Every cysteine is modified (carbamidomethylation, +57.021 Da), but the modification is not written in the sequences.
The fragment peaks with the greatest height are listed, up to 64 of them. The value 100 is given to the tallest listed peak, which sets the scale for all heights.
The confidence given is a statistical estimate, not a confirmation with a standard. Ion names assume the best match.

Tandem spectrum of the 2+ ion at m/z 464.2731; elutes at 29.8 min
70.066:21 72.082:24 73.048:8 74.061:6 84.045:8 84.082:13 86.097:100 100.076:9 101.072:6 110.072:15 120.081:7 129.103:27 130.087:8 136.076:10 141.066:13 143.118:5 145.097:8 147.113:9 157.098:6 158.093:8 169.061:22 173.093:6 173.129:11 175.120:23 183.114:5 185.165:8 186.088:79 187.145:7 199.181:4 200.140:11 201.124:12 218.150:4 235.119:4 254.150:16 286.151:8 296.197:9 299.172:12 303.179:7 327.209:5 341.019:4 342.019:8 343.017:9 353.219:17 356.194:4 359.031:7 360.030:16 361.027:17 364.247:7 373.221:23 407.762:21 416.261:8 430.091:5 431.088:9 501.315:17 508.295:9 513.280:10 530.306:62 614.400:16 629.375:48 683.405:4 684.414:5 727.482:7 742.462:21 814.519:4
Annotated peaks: 175.12 [y1] | 303.18 [y2] | 416.26 [y3] | 530.31 [y4] | 629.38 [y5] | 742.46 [y6] | 186.09 [b2] | 299.17 [b3] | 286.15 [y2-NH3] | 513.28 [y4-NH3] | 169.06 [b2-NH3] | 158.09 [a2] | 356.19 [int NLQ] | 72.08 [imm V] | 84.05 [imm Q-NH3] | 86.10 [imm L/I] | 101.07 [imm Q]
Call: ANLVNLQR (0.99)
Elemental formula: C39H70N14O12
Theoretical neutral mass: 926.5298 Da
Intensity explained: 49%
Bond coverage: 6 of 7
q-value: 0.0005
From protein: BAR domain-containing protein (FUG_LOCUS511744, A0A4E9EJM3)
Position in protein: 714-721
Taxon: Gibberella zeae
Measured neutral mass: 926.532 Da
Order taken from the database: A1-N2
Probably mixed in: LSLLKPTR, 2+, precursor 464.30. Ions: 201.12 [b2] | 373.22 [y3] | 501.32 [y4] | 614.40 [y5] | 727.48 [y6] | 814.52 [y7]

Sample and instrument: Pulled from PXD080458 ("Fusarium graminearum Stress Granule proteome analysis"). Sample species: Fusarium graminearum. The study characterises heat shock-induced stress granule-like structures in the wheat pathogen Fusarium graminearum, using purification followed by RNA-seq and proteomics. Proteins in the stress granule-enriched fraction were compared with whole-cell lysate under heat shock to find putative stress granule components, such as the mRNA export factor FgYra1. Sample details: extract: stress granule-enriched fraction. Protease for the digest: trypsin. Spectra from Q Exactive.